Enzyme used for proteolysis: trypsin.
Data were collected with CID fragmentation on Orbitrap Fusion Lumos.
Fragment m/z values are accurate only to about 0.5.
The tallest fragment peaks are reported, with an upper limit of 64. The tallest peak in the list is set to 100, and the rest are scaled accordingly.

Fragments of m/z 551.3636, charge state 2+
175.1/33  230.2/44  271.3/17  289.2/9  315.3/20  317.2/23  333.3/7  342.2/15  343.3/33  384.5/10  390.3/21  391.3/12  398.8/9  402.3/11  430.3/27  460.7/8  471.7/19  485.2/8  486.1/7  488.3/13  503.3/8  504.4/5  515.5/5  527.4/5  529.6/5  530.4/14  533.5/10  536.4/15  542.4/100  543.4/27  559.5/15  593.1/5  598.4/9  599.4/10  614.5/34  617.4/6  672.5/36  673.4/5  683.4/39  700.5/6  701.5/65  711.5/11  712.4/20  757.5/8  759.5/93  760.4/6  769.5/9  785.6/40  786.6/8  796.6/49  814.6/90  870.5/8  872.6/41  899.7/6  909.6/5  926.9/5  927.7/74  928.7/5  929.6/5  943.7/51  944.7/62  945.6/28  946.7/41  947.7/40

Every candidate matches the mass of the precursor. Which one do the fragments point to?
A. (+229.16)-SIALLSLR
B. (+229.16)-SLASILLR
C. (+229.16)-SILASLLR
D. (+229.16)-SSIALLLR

Choose C, (+229.16)-SILASLLR. A count of matched b and y ions gives 9 for A, 8 for B, 12 for C and 6 for D.

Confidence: high, 99%
Fragment assignments:
- 175.1: y1
- 488.3: y4
- 559.5: y5
- 672.5: y6
- 785.6: y7
- 317.2: b1
- 430.3: b2
- 543.4: b3
- 614.5: b4
- 701.5: b5
- 814.6: b6
- 927.7: b7
- 796.6: b6-H2O
- 909.6: b7-H2O
- 289.2: a1
- 402.3: a2
- 515.5: a3
- 899.7: a7
- 271.3: y2-NH3 or y5-H2O^2
- 384.5: y7-H2O^2 or y3-NH3
- 542.4: p-H2O^2
- 673.4: y6 M+1
- 928.7: b7 M+1